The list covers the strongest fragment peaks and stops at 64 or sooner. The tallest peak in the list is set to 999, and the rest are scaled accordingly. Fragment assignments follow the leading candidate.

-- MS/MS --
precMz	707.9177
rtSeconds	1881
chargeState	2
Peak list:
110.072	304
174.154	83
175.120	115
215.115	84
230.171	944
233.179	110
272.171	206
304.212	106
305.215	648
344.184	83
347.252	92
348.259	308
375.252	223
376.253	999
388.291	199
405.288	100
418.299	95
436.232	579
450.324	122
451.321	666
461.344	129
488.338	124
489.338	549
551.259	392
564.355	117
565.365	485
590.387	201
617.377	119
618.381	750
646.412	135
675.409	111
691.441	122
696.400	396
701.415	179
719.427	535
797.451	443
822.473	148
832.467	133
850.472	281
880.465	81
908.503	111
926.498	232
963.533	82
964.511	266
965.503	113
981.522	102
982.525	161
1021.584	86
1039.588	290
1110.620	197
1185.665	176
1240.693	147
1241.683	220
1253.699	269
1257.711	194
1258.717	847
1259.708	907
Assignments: b1 = 376.253, b3 = 618.381, y1 = 451.321, whole tag = 305.215, b2 = 489.338, b4 = 719.427, y2 = 565.365, y4 = 797.451, y3 = 696.400, a1 = 348.259, y6 = 1039.588, b5 = 850.472, b6 = 964.511, y5 = 926.498, a3 = 590.387, b4-H2O = 701.415, a5 = 822.473, b5-H2O = 832.467, a2 = 461.344, int(LET) = 344.184
Shortlist:
1. [TMTpro]-ALETMNK[TMTpro]	99%
Modifications: a TMTpro tag on the N-terminus and a TMTpro tag on K7 | Molecular formula: C49[13C]14H109N11[15N]4O18S | Calculated mass: 1413.8147 Da | Precursor mass error: +4.4 ppm | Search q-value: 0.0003 | Organism: Mus musculus | Order taken from the database: none

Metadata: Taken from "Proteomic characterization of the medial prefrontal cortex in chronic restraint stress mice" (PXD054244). Biological source: Mus musculus. Proteins were proteolysed with trypsin. The mass spectrometer was Orbitrap Fusion Lumos.